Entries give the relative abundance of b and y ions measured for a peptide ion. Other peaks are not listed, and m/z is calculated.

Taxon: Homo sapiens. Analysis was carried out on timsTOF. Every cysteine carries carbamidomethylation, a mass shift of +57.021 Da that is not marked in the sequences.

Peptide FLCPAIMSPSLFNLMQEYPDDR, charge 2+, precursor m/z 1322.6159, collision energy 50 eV
421.1904/54 <b3>
502.2256/38 <y4>
589.2803/100 <b5>
665.2889/58 <y5>
702.3643/53 <b6>
920.4368/52 <b8>
922.3901/19 <y7>
1280.5576/32 <y10>
1478.7170/34 <b13>

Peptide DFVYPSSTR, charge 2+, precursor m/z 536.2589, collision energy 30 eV
263.1026/27 <b2>
362.1711/30 <b3>
450.2307/25 <y4>
547.2834/94 <y5>
709.3192/14 <b6>
710.3468/100 <y6>
809.4152/48 <y7>

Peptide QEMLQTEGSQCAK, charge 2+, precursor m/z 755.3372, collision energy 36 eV
258.1085/79 <b2>
378.1806/20 <y3>
389.1489/43 <b3>
502.2330/60 <b4>
506.2391/69 <y4>
593.2712/35 <y5>
630.2916/73 <b5>
650.2927/55 <y6>
731.3392/49 <b6>
779.3352/78 <y7>
860.3818/43 <b7>
880.3829/47 <y8>
917.4033/34 <b8>
1004.4354/45 <b9>
1008.4415/100 <y9>
1121.5255/52 <y10>
1252.5660/71 <y11>
1363.5616/19 <b12>

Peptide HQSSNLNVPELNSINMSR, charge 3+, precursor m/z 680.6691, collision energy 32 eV
440.1888/55 <b4>
532.2637/53 <y9(2+)>
580.7900/100 <y10(2+)>
667.3284/39 <b12(2+)>
707.3505/48 <y6>
781.3588/50 <b7>
880.4271/26 <b8>
1063.5200/22 <y9>

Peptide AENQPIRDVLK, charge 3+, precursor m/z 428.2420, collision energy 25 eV
359.2653/85 <y3>
405.2169/100 <b7(2+)>
420.7687/84 <y7(2+)>
443.1885/66 <b4>
462.7303/65 <b8(2+)>
541.8195/100 <y9(2+)>
606.3408/90 <y10(2+)>
630.3933/66 <y5>
653.3253/42 <b6>
743.4774/59 <y6>
840.5302/66 <y7>
968.5887/52 <y8>

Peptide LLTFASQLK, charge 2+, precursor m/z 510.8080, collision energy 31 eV
227.1754/39 <b2>
260.1969/50 <y2>
328.2231/41 <b3>
388.2554/17 <y3>
475.2875/75 <y4>
475.2915/39 <b4>
546.3246/100 <y5>
546.3286/59 <b5>
693.3930/44 <y6>
761.4192/34 <b7>
794.4407/79 <y7>
907.5247/60 <y8>

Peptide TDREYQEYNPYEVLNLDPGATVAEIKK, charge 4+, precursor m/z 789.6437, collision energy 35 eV
344.2236/43 <y6(2+)>
373.1830/35 <b3>
388.2918/27 <y3>
461.6987/49 <b7(2+)>
507.3031/73 <y10(2+)>
517.3344/18 <y4>
543.2303/56 <b8(2+)>
564.8166/12 <y11(2+)>
588.3715/54 <y5>
600.2518/36 <b9(2+)>
648.7782/36 <b10(2+)>
665.2889/26 <b5>
678.3801/50 <y13(2+)>
687.4399/22 <y6>
730.3099/43 <b11(2+)>
734.9221/18 <y14(2+)>
784.4564/37 <y15(2+)>
788.4876/31 <y7>
793.3475/33 <b6>
794.8312/35 <b12(2+)>
844.3654/48 <b13(2+)>
848.9776/51 <y16(2+)>
859.5247/16 <y8>
916.5462/26 <y9>
922.3901/41 <b7>
930.5093/22 <y17(2+)>
979.0356/69 <y18(2+)>
1013.5990/49 <y10>
1036.0571/51 <y19(2+)>
1085.4535/25 <b8>
1117.5887/24 <y20(2+)>
1128.6260/27 <y11>
1149.0215/17 <b19(2+)>
1199.4963/100 <b9>
1241.7100/15 <y12>

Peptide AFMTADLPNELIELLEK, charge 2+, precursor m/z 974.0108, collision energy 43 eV
219.1128/5 <b2>
276.1554/6 <y2>
350.1533/13 <b3>
389.2395/12 <y3>
451.2010/15 <b4>
502.3235/9 <y4>
522.2381/10 <b5>
631.3661/12 <y5>
637.2650/24 <b6>
744.4502/8 <y6>
750.3491/34 <b7>
847.4019/2 <b8>
857.5342/3 <y7>
961.4448/1 <b9>
986.5768/6 <y8>
1090.4874/2 <b10>
1100.6198/5 <y9>
1197.6725/100 <y10>
1203.5714/2 <b11>
1310.7566/14 <y11>
1316.6555/1 <b12>
1425.7836/14 <y12>
1445.6981/1 <b13>
1496.8207/7 <y13>
1558.7821/1 <b14>
1597.8683/6 <y14>
1671.8662/1 <b15>